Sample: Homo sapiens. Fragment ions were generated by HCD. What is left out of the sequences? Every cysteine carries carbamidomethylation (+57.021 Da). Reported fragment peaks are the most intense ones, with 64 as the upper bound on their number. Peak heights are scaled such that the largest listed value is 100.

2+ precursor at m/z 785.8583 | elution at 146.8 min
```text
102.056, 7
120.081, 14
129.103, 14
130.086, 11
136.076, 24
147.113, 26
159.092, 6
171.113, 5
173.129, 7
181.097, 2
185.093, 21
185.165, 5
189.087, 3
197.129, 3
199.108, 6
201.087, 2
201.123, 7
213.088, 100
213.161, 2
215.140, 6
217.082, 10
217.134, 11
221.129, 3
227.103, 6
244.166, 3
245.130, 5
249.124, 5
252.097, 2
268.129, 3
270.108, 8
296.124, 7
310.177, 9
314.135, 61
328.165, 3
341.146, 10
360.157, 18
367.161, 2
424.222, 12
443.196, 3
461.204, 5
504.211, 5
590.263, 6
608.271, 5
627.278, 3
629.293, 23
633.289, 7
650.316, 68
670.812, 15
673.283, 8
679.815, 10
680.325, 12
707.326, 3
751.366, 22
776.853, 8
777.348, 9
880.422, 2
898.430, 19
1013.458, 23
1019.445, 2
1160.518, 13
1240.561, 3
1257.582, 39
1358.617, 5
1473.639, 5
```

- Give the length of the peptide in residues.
  Residues: 13.

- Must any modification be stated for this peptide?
  Nope.

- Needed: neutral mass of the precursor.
  Computed: 1569.702 Da. Method: (m/z − 1.00728) × 2.

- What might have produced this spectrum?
  PDTPFDFTPENYK
Confidence in the match: 0.99
Other possibilities: none in contention

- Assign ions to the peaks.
  * 102.056 = imm. E
* 120.081 = imm. F
* 129.103 = y1-H2O
* 130.086 = y1-NH3
* 136.076 = imm. Y
* 147.113 = y1
* 171.113 = TP-CO internal
* 181.097 = TP-H2O internal
* 185.093 = a2
* 189.087 = DT-CO internal
* 199.108 = TP internal
* 213.088 = b2
* 217.082 = DT internal
* 217.134 = PF-CO internal
* 221.129 = FT-CO internal
* 227.103 = PE internal
* 245.130 = PF internal
* 249.124 = FT internal
* 296.124 = b3-H2O
* 310.177 = y2
* 314.135 = b3
* 341.146 = PEN internal
* 360.157 = PFD internal
* 424.222 = y3
* 461.204 = DTPF internal
* 504.211 = PENY internal
* 608.271 = PFDFT internal
* 629.293 = y10^2+
* 633.289 = y5-NH3
* 650.316 = y5
* 670.812 = y11-H2O^2+
* 673.283 = b6
* 679.815 = y11^2+
* 751.366 = y6
* 776.853 = parent-H2O^2+
* 777.348 = parent-NH3^2+
* 880.422 = y7-H2O
* 898.430 = y7
* 1013.458 = y8
* 1160.518 = y9
* 1240.561 = y10-NH3
* 1257.582 = y10
* 1358.617 = y11
* 1473.639 = y12

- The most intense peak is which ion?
  It is b2 at m/z 213.088: the first 2 residues (PD), charge 1+.

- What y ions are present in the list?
  y1, y2, y3, y5, y6, y7, y8, y9, y10, y11 and y12.

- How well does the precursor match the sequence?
  m/z (calc) = 785.8566; error = +2.1 ppm.

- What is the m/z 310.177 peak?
  The signal at m/z 310.177 is annotated y2: the last 2 residues (YK), charge 1+.